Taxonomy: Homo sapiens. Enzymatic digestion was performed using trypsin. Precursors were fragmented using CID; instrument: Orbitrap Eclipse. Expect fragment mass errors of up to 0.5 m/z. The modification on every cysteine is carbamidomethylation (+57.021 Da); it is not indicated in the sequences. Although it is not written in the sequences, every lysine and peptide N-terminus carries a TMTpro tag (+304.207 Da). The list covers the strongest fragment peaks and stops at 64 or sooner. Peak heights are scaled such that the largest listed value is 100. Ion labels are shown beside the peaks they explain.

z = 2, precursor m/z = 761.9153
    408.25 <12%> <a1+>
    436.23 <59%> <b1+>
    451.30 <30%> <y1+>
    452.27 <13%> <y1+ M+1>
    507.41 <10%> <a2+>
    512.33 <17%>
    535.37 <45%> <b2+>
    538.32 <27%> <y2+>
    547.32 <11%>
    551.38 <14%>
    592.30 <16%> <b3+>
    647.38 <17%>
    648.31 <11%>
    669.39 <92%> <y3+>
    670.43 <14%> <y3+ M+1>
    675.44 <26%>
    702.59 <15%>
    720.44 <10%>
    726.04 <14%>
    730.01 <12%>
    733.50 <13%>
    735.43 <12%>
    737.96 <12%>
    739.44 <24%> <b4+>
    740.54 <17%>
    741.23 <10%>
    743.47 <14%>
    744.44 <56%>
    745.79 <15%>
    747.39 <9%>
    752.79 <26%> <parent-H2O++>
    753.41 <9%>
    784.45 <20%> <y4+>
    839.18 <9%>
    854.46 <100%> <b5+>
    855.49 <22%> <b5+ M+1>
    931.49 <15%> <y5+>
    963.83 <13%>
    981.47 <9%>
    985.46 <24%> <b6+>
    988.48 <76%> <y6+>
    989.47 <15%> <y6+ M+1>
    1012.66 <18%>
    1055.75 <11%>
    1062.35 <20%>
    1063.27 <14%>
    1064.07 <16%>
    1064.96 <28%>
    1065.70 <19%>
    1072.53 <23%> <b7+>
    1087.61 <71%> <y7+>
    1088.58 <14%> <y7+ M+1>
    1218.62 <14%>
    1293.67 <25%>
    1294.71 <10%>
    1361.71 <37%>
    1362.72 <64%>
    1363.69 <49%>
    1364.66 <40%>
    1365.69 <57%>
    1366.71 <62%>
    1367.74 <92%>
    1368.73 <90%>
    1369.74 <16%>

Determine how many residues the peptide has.
8 residues.

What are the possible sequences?
MVGFDMSK, confident

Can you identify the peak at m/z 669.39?
The m/z 669.39 peak is y3+, meaning the last 3 residues (MSK), charge 1+.

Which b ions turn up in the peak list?
b1, b2, b3, b4, b5, b6 and b7.

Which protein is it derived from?
Sterol carrier protein 2 (SCP2, P22307), residues 275 to 282.